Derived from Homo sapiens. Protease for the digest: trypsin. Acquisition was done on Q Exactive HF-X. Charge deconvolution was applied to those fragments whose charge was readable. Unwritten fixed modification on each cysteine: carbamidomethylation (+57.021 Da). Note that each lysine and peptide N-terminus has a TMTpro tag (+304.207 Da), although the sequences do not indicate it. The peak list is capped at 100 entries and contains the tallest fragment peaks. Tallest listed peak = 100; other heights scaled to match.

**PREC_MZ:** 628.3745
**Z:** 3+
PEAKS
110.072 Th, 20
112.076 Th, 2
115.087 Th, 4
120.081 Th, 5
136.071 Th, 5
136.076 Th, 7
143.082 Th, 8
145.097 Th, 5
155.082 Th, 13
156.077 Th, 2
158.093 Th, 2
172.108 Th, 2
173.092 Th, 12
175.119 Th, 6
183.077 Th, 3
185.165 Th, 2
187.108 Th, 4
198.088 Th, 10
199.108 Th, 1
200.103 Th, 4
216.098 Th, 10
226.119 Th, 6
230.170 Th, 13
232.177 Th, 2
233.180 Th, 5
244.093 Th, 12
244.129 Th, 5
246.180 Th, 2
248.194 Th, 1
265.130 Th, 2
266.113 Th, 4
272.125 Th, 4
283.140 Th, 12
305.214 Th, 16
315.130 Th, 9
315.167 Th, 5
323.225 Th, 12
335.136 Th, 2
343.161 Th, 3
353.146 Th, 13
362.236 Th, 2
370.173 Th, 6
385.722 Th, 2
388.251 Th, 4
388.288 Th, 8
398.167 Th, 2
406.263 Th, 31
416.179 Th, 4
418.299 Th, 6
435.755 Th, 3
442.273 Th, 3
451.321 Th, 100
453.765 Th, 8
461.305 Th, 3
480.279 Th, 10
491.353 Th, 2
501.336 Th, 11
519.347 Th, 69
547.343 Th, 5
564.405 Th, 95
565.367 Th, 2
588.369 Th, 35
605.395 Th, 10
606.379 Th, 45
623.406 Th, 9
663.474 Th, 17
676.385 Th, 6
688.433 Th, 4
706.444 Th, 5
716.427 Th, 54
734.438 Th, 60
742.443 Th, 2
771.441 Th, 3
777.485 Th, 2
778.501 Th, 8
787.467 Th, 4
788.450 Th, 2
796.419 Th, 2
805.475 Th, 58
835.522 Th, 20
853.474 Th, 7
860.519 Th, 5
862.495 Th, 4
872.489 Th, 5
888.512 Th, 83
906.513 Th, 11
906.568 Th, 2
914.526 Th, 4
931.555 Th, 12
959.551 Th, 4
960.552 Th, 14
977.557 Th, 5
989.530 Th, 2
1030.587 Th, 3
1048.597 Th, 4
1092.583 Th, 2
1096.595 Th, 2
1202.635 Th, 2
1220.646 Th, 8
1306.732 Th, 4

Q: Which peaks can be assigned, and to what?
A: int AA-CO at 115.087 | int AA at 143.082 | int AT-CO at 145.097 | int AT-H2O at 155.082 | int QA-CO at 172.108 | int AT at 173.092 | int SQ-H2O at 198.088 | int QA at 200.103 | int SQ at 216.098 | int ATA-H2O at 226.119 | int AGD at 244.093 | int ATA at 244.129 | int GDV at 272.125 | tag ion at 305.214 | int AAGD at 315.130 | int ATAA at 315.167 | int AGDV at 343.161 | b1 at 406.263 | y1 at 451.321 | a2 at 491.353 | b2-H2O at 501.336 | b2 at 519.347 | y2 at 564.405 | b3-H2O at 588.369 | b3 at 606.379 | y3 at 663.474 | a4 at 706.444 | b4-H2O at 716.427 | b4 at 734.438 | a5 at 777.485 | y4 at 778.501 | b5-H2O at 787.467 | b5-NH3 at 788.450 | b5 at 805.475 | y5 at 835.522 | b6-H2O at 888.512 | y6 at 906.568 | b7-H2O at 959.551 | b7 at 977.557 | b8-H2O at 1030.587 | b8 at 1048.597 | b10-H2O at 1202.635 | b10 at 1220.646

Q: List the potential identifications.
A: TISQATAAGDVIK (confidence 99%)

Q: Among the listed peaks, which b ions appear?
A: b1, b2, b3, b4, b5, b7, b8 and b10.

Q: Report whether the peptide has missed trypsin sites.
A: None present.